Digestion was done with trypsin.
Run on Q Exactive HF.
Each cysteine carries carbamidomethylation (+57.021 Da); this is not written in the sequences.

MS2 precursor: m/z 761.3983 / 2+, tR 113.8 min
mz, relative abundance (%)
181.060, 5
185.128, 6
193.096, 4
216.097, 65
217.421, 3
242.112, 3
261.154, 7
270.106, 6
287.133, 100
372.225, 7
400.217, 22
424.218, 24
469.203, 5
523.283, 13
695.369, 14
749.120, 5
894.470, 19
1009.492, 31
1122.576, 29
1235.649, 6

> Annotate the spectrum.
y_2: 261.154
y_3: 424.218
y_4: 523.283
y_6: 695.369
y_9: 894.470
y_10: 1009.492
y_11: 1122.576
y_12: 1235.649
b_2: 216.097
b_3: 287.133
b_4: 400.217
b_3-17: 270.106
a_4: 372.225
internal-AL: 185.128

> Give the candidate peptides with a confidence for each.
  SQALIDGAATAVYNK, 99%

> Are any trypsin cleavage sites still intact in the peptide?
There are none.

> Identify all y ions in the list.
y2, y3, y4, y6, y9, y10, y11 and y12.